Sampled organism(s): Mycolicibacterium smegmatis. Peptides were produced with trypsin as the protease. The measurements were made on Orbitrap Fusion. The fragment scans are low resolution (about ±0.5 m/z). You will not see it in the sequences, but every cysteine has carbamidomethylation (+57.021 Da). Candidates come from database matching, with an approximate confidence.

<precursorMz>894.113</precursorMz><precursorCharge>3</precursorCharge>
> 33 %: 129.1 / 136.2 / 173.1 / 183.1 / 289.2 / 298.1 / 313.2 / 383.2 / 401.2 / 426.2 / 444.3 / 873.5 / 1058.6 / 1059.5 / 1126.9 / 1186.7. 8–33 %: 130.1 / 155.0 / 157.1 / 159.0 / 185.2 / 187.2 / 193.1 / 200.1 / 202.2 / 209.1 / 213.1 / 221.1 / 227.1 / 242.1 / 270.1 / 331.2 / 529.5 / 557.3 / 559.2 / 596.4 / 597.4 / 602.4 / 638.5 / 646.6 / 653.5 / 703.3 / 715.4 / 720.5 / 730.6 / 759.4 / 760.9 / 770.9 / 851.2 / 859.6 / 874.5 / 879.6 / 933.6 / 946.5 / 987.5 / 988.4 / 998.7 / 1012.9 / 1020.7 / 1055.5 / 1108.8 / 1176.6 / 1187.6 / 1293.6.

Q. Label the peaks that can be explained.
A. 129.1 [y1-H2O] | 136.2 [imm Y] | 1186.7 [y9] | 1058.6 [y8] | 444.3 [b4] | 313.2 [b3-H2O] | 1187.6 [y9 isotope] | 987.5 [y7] | 859.6 [y6] | 597.4 [y4] | 331.2 [b3] | 759.4 [b7] | 1293.6 [b12-NH3] | 559.2 [b5] | 596.4 [b11-H2O++] | 988.4 [y7 isotope]

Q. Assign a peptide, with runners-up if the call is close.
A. DSKIDSLYEGTTAIQAQDFFFRK
Posterior probability: 0.99
Other candidates: -

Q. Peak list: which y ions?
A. y4, y6, y7, y8 and y9.